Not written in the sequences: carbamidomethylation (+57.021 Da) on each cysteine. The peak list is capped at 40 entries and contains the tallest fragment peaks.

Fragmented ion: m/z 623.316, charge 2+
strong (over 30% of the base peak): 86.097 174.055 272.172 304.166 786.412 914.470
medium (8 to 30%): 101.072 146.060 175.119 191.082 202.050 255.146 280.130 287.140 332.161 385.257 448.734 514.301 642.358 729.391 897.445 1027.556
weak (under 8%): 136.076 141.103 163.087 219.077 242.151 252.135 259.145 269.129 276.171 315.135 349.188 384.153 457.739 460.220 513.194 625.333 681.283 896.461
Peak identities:
175.119 y1 +R
272.172 y2 +P
385.257 y3 +L
514.301 y4 +E
642.358 y5 +Q
729.391 y6 +S
786.412 y7 +G
914.470 y8 +Q
457.739 y8++
1027.556 y9 +L
332.161 b2 +W(+31.99)L
460.220 b3 +Q
255.146 y2-NH3
625.333 y5-NH3
896.461 y8-H2O
897.445 y8-NH3
448.734 y8-H2O++
191.082 a1
304.166 a2
242.151 int(LQ)
86.097 Imm-L/I
101.072 Imm-Q
Possible identities:
1. W(+31.99)LQGSQELPR [90%]
Modified residues: dioxidation on W1 | Formula: C54H84N16O18 | Backbone bonds with an ion: 9 of 9 | Observed mass: 1244.617 Da | Order taken from the database: none

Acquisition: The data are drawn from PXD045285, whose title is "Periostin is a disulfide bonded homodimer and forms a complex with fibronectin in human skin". Source species: Homo sapiens. Conditions of this sample: material: skin; fraction: lower gel band. Peptides were generated by digestion with trypsin. MS2 spectra: HCD, acquired on Orbitrap Eclipse.